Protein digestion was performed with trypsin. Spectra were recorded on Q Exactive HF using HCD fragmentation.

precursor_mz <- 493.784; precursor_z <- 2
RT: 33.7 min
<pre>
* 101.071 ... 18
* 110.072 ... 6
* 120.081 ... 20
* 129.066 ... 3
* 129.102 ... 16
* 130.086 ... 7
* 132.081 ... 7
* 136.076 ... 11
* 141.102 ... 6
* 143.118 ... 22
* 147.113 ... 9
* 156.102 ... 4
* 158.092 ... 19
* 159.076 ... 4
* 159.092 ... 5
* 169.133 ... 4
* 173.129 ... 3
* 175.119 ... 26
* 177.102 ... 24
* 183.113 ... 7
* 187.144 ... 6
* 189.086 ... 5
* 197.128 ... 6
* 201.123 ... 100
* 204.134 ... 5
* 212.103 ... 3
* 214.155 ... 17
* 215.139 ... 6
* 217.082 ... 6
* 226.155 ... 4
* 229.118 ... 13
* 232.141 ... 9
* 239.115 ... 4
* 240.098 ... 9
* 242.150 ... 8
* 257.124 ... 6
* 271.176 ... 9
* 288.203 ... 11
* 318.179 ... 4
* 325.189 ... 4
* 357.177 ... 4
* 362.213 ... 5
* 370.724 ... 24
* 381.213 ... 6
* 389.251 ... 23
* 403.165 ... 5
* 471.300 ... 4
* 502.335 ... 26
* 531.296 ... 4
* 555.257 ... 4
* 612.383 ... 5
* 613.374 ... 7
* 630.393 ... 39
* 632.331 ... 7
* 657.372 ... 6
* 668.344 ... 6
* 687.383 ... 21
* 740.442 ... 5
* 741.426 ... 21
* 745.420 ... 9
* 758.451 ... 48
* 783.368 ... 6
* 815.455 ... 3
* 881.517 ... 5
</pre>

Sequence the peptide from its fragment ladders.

The precursor's neutral mass is 985.553 Da, given m/z 493.784 and charge 2+.

In the y series, reading runs from the C-terminus and begins at water plus a proton (19.018):
y1 175.119: +156.101 = R
y2 288.203: +113.084 = L/I
y3 389.251: +101.048 = T
y4 502.335: +113.084 = L/I
y5 630.393: +128.058 = Q
y6 758.451: +128.058 = Q
Subtract the last y ion from the whole peptide (MH+): 228.11 = a gap (could be D + L/I, or E + V, or M + P, in either order)

Beginning at a proton (1.007), read the b ions from the N-terminus:
b2 229.118: +228.111 = a gap (could be D + L/I, or E + V, or M + P, in either order)
b3 357.177: +128.059 = Q

So far the sequence reads [gap 228.111]QQLTLR, with masses in place of the unread parts. L stands for leucine or isoleucine, which have the same mass.

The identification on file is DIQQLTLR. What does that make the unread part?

- DI: calculated 228.111, observed 228.111
Peptide mass: 985.556 Da (calculated).

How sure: very strong
Ion assignments: 201.123 = a2, 758.451 = y6, 630.393 = y5, 502.335 = y4, 175.119 = y1, 370.724 = y6-H2O++, 389.251 = y3, 741.426 = y6-NH3, 158.092 = y1-NH3, 101.071 = immonium Q, 214.155 = int(IQ-CO), 229.118 = b2, 288.203 = y2, 271.176 = y2-NH3, 242.150 = int(IQ), 257.124 = int(QQ), 187.144 = int(LT-CO), 215.139 = int(LT), 197.128 = int(LT-H2O), 740.442 = y6-H2O, 612.383 = y5-H2O, 357.177 = b3